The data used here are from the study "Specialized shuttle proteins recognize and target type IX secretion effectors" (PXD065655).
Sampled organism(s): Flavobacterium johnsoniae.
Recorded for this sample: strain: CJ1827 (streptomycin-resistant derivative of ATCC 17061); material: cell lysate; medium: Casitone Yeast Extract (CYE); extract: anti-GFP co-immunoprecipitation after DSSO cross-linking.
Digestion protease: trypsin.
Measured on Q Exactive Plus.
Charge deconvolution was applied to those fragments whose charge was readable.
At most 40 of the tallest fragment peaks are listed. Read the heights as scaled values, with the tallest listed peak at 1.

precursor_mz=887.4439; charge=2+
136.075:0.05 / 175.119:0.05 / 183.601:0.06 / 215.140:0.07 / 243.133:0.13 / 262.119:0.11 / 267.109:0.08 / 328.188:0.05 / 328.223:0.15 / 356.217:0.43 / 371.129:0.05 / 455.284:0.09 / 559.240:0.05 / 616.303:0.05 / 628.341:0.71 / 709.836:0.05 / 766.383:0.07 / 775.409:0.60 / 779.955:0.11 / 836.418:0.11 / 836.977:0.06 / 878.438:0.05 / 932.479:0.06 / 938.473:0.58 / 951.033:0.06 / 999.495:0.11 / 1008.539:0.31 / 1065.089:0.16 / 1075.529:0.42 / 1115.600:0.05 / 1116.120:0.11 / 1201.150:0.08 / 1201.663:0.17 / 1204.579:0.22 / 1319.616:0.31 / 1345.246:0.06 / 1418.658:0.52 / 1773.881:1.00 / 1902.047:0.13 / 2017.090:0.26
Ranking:
- [+27.9949]-TIIVDEHYFPEINR: 85%
- anything else: 15%
PTMs: formylation on the N-terminus; Molecular formula: C81H120N20O25; Precursor error: -0.1 ppm; Residues the ladder does not order: T1-I2, P10-N13
What each peak is:
136.08 → imm(Y)
175.12 → y1
215.14 → a2
243.13 → b2
267.11 → internal EH
328.19 → internal IVD
328.22 → a3
356.22 → b3
455.28 → b4
628.34 → y5
709.84 → y11++
766.38 → y12++
775.41 → y6
836.42 → b7
878.44 → precursor-H2O++
938.47 → y7
999.50 → b8
1075.53 → y8
1204.58 → y9
1319.62 → y10
1418.66 → y11
1773.88 → precursor